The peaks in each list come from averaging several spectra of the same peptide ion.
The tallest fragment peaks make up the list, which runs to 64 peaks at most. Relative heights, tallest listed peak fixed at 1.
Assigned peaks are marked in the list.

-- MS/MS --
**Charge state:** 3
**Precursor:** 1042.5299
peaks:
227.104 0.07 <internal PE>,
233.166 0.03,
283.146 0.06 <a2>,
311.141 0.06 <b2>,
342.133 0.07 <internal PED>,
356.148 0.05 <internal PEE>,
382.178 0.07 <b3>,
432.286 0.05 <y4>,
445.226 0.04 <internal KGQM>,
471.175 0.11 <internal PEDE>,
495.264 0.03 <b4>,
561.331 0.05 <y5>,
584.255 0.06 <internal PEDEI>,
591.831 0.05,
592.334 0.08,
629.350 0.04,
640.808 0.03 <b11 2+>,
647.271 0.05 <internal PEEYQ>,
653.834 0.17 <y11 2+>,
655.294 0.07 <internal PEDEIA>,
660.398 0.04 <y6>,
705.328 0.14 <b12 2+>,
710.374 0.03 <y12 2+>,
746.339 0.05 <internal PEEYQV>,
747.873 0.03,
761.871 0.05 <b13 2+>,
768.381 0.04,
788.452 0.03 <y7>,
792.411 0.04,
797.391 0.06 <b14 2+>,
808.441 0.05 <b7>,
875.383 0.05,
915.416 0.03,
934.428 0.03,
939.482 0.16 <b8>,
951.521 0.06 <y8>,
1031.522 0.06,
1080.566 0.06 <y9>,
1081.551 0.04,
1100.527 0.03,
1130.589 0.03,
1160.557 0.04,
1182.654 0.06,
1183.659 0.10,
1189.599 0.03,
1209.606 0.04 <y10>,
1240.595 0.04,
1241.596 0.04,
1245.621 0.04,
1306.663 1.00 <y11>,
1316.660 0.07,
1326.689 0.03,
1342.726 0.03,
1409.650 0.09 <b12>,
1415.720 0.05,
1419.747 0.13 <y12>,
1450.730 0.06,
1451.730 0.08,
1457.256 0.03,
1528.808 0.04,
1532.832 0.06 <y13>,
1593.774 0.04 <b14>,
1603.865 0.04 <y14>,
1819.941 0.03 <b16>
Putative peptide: FYALKGQMPEDEIALLPEEYQVESVVK
Confidence in the match: confident, 99%
Mods: none
Elemental formula: C143H221N31O45S
Theoretical neutral mass: 3124.5679 Da
Intensity explained: 71%
Bonds covered: 18 of 26
Source protein: Ribosomal RNA small subunit methyltransferase G (rsmG, P0A6U5)
Residues whose order the peaks leave open: F1-Y2, K5-Q7, P9-D11, S24-K27

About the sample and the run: The sample was taken from Escherichia coli. Fragmentation used: HCD.